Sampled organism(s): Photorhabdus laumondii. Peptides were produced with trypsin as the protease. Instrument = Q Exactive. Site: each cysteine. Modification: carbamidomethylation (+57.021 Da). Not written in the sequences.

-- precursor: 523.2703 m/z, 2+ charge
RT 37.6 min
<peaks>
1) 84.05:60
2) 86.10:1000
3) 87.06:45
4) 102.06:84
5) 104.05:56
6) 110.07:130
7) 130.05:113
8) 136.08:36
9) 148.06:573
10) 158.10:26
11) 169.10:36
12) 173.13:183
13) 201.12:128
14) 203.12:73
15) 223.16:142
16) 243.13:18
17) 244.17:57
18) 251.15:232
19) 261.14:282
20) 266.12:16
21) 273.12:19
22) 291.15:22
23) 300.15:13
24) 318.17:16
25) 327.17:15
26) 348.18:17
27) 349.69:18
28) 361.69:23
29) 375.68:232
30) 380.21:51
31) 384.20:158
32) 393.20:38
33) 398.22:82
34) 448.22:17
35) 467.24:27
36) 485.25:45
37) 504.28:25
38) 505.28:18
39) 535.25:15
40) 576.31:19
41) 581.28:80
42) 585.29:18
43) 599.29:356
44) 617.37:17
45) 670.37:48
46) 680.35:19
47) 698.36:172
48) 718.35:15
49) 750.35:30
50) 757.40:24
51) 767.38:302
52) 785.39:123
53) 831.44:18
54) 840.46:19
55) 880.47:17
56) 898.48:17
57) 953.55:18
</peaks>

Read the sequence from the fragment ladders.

With m/z 523.2703 and charge 2+, the precursor has a neutral mass of 1044.526 Da.

The y-ion series, read from the C-terminus, with a start of 19.018 (water plus a proton):
y1 148.06: +129.04 = E
y2 261.14: +113.08 = L/I
y3 348.18: +87.04 = S
Delta (MH+ - last y): 697.35 = a gap of unknown composition

The b series is read from the N-terminus and starts from a proton (1.007):
b2 251.15: +250.14 = perhaps H + L/I (order unknown)
b3 398.22: +147.07 = F
b4 485.25: +87.03 = S
b5 599.29: +114.04 = N
b6 698.36: +99.07 = V
b7 785.39: +87.03 = S
b8 898.48: +113.09 = L/I
The last b ion falls 129.04 short of MH+ minus water, which corresponds to E

Reading, N- to C-terminus: [250.14 Da]FSNVSLE (unresolved stretches are given as masses). L stands for leucine or isoleucine, which have the same mass.

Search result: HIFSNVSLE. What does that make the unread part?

250.14 = HI (calculated 250.143)
Its calculated mass is 1044.524 Da, and the precursor gives 1044.526.

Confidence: confident
Ions assigned:
- 84.05: E-H2O immonium
- 86.10: L/I immonium
- 87.06: N immonium
- 102.06: E immonium
- 110.07: H immonium
- 130.05: y1-H2O+
- 148.06: y1+
- 173.13: int. SL-CO
- 201.12: int. SL
- 223.16: a2+
- 243.13: y2-H2O+
- 251.15: b2+
- 261.14: y2+
- 291.15: b5-H2O++
- 300.15: b5++
- 348.18: y3+
- 349.69: b6++
- 380.21: b3-H2O+
- 384.20: b7-H2O++
- 393.20: b7++
- 398.22: b3+
- 448.22: int. FSNV
- 467.24: b4-H2O+
- 485.25: b4+
- 581.28: b5-H2O+
- 599.29: b5+
- 670.37: a6+
- 680.35: b6-H2O+
- 698.36: b6+
- 757.40: a7+
- 767.38: b7-H2O+
- 785.39: b7+
- 880.47: b8-H2O+
- 898.48: b8+
Likely co-fragmented peptide: LRDEFGIYAVSSGR, charge 3, m/z 523.94; its peaks: y5+ 505.28, y6+ 576.31, b6+ 718.35, b7+ 831.44